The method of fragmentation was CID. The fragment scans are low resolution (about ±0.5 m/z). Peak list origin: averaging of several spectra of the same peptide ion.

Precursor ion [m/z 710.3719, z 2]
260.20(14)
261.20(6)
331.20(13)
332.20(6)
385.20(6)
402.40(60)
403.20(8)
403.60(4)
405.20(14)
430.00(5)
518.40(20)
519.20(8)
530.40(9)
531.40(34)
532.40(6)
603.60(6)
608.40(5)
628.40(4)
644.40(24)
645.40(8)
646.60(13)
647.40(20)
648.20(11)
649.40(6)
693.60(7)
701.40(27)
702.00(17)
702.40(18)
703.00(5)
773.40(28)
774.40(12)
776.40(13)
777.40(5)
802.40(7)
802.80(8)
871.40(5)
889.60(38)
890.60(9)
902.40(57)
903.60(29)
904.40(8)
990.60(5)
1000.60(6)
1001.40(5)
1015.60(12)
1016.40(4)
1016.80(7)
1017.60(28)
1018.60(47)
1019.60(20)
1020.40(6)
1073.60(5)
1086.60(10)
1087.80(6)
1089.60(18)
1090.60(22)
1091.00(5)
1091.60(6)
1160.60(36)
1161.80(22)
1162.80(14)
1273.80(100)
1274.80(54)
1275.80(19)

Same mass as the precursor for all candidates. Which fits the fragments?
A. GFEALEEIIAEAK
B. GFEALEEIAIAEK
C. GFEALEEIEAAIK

The answer is C. Matched b and y fragment ions: 14 for A, 14 for B and 19 for C.

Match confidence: confident, 99%
Explained peaks:
y2+: 260.20
y3+: 331.20
y4-NH3+: 385.20
y4+: 402.40
y4+ iso1: 403.20
b4+: 405.20
b5+: 518.40
y5+: 531.40
y5+ iso1: 532.40
y11++: 608.40
y6+: 644.40
y6+ iso1: 645.40
b6+: 647.40
precursor-H2O++: 701.40
y7+: 773.40
y7+ iso1: 774.40
b7+: 776.40
b7+ iso1: 777.40
b8-H2O+: 871.40
b8+: 889.60
b8+ iso1: 890.60
y8+: 902.40
y8+ iso1: 903.60
a9+: 990.60
b9-H2O+: 1000.60
y9+: 1015.60
y9+ iso1: 1016.40
b9+: 1018.60
b9+ iso1: 1019.60
y10+: 1086.60
b10+: 1089.60
b11+: 1160.60
b12+: 1273.80
b12+ iso1: 1274.80